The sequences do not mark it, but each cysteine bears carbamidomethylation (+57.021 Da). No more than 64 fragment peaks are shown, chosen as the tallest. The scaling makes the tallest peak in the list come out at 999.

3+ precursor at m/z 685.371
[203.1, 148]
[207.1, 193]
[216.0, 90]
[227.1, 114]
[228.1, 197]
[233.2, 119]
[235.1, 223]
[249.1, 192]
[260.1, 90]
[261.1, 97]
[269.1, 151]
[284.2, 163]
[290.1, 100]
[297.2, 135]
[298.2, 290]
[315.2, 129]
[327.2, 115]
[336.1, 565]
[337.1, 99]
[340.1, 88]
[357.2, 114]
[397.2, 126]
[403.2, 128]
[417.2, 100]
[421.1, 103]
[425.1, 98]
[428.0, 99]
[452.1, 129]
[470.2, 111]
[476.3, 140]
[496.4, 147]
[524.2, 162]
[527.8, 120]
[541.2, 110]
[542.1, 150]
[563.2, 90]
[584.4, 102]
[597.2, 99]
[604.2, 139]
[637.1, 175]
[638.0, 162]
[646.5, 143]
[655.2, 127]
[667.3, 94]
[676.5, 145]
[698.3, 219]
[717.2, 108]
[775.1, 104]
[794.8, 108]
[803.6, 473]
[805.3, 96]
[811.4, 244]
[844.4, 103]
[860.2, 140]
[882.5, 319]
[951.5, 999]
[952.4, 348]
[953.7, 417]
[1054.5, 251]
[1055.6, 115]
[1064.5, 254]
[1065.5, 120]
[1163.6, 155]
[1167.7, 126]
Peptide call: GDYLGGTVQVIPHITNELK
Estimated probability: 99%
Lower-ranked matches: none found
PTMs: none
Molecular formula: C92H148N24O29
Intensity explained: 35%
Bonds covered: 11 of 18
From protein: CTP synthase (pyrG, P13242)
Observed mass: 2053.091 Da
Stretches of unproven order: G1-Y3, T7-V8, P12-H13, T15-E17, L18-K19
Fragment matches: 260.1 [y2]; 336.1 [b3]; 476.3 [y8^2]; 563.2 [b6]; 604.2 [y5]; 646.5 [y11^2]; 717.2 [y6]; 775.1 [y14^2]; 803.6 [y15^2]; 860.2 [y16^2]; 951.5 [y8]; 952.4 [y8 M+1]; 1064.5 [y9]; 1065.5 [y9 M+1]; 1163.6 [y10]

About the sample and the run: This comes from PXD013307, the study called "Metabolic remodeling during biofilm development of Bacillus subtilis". Species of origin: Bacillus subtilis subsp. subtilis NCIB 3610 = ATCC 6051 = DSM 10. Sample conditions: strain: NCIB 3610; material: pellicle biofilm cells; time: 32 h. Peptides were generated by digestion with trypsin. MS/MS fragmentation: HCD. Low-resolution MS/MS; allow 0.5 m/z on fragment masses.